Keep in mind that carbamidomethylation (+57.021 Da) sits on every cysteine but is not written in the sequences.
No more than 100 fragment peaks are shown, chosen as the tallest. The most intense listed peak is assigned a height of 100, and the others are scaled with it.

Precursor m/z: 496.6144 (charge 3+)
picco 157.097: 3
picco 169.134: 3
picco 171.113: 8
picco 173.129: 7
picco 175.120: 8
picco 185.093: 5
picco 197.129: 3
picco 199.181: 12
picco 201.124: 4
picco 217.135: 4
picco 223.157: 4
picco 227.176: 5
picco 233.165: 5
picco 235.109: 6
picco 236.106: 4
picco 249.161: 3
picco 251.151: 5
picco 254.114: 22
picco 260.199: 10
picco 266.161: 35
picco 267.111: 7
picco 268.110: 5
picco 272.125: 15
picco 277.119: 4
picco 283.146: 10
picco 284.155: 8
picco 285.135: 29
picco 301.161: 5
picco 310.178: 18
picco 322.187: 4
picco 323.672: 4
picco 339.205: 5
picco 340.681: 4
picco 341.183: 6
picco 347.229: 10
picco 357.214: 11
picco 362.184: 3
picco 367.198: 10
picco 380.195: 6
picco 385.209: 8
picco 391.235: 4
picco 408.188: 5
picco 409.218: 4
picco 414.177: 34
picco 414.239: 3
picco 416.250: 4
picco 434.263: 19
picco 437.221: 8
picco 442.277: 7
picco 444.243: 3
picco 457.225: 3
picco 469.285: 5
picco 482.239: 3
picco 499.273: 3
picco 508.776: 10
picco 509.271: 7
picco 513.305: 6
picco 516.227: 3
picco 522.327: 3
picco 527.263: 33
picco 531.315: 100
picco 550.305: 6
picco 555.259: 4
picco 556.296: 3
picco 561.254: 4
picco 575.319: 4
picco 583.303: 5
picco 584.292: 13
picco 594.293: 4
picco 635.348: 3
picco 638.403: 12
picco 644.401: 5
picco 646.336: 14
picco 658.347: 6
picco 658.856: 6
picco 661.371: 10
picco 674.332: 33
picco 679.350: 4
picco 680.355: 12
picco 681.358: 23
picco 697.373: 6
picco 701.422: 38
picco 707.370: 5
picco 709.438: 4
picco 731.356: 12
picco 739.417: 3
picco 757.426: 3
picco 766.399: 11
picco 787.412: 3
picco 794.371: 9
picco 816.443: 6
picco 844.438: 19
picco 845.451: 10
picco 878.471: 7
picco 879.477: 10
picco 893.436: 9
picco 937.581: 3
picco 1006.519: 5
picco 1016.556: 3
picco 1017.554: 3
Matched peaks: y2 at 260.199, y3 at 347.229, y4 at 434.263, y5 at 531.315, y5^2+ at 266.161, y6 at 644.401, y7 at 701.422, b2 at 285.135, b3 at 414.177, b4 at 527.263, b5 at 674.332, b6 at 787.412, b7 at 844.438, y4-H2O at 416.250, y5-H2O at 513.305, b6-H2O^2+ at 385.209, a5 at 646.336, a7 at 816.443, PS-CO internal at 157.097, IG internal at 171.113, SI-CO internal at 173.129, PS internal at 185.093, SI internal at 201.124, PSS-H2O internal at 254.114, HE internal at 267.111, PSS internal at 272.125, HEL-H2O internal at 362.184, HEL internal at 380.195
Hits:
* FHELFIGLPSSIK (99%)
Modifications: none
Theoretical neutral mass: 1486.8184 Da
Mass error: +2.0 ppm
Bond coverage: 10 of 12
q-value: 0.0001
Observed mass: 1486.821 Da
Residues the ladder does not order: F1-H2, I12-K13

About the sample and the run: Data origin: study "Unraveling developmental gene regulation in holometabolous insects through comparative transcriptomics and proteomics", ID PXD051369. The sample was obtained from Bombyx mori. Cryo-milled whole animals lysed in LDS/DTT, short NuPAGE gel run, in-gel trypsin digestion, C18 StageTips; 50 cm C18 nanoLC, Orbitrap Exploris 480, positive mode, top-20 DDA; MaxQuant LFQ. Proteolytic enzyme: trypsin. Acquisition: HCD on Orbitrap Exploris 480.